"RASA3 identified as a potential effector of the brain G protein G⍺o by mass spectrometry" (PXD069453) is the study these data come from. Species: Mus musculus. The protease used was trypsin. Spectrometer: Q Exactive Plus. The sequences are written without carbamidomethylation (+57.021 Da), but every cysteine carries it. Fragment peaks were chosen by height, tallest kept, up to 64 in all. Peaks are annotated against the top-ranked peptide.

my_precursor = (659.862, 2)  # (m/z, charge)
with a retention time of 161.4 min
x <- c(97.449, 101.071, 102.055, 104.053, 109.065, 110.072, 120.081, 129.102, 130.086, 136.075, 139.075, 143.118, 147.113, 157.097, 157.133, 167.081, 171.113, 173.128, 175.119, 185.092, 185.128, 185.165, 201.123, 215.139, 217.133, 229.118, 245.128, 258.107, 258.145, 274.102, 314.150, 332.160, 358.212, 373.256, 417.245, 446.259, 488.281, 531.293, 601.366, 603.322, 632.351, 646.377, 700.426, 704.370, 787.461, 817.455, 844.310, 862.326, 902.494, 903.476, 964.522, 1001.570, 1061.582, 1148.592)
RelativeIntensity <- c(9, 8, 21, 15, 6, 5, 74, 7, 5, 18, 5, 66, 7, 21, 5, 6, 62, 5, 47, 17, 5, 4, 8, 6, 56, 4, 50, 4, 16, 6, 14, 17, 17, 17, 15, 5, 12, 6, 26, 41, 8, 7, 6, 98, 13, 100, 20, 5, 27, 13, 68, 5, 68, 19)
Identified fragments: 175.119: y1, 417.245: y3, 603.322: y4, 704.370: y5, 817.455: y6, 964.522: y7, 1061.582: y8, 531.293: y8++, 171.113: b2, 258.145: b3, 143.118: a2, 157.097: internal-SP-CO, 167.081: internal-SP-H2O, 173.128: internal-LS-CO, 185.092: internal-SP, 201.123: internal-LS, 215.139: internal-LT, 217.133: internal-PF-CO, 245.128: internal-PF, 314.150: internal-SPF-H2O, 332.160: internal-SPF, 358.212: internal-PFL, 102.055: E immonium, 120.081: F immonium
Candidate: GLSPFLTWLER
Estimated confidence: near certain
Could also be: n/a
Modifications: none | Calculated monoisotopic mass: 1317.7081 Da | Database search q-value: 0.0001 | Protein: Nesprin-1 (Syne1, Q6ZWR6) | Position in protein: 1661-1671 | Taxon: Mus musculus | Stretches of unproven order: G1-L2, L9-E10